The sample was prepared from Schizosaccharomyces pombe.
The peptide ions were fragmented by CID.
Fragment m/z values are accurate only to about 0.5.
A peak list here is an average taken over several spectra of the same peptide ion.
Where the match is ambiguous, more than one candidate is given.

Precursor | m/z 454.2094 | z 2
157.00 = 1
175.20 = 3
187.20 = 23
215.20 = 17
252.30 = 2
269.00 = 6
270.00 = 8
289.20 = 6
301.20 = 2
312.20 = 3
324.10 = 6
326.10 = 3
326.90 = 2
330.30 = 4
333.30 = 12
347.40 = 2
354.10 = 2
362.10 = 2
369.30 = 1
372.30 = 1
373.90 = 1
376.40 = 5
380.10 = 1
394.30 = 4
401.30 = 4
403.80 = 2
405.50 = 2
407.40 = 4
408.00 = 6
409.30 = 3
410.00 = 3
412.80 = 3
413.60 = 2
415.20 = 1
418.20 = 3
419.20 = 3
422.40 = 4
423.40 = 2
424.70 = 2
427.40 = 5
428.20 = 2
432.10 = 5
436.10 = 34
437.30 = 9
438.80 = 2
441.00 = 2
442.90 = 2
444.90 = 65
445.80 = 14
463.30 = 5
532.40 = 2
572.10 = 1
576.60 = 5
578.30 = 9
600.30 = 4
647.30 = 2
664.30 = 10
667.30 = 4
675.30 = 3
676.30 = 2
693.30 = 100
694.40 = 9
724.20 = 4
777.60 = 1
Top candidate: TLDDSSNR
Match confidence: near certain, 99%
Monoisotopic mass: 906.4043 Da
Share of listed intensity explained: 53%
Cleavages seen: 5 of 7
From protein: Adenylosuccinate lyase (ade8, O60105)
Stretches of unproven order: T1-L2
Explained peaks:
y1: 175.20
a2: 187.20
b2: 215.20
y2: 289.20
b3-18: 312.20
b3: 330.30
precursor-18^2: 444.90
y4: 463.30
y5: 578.30
y6-18: 675.30
y6: 693.30
y6+i: 694.40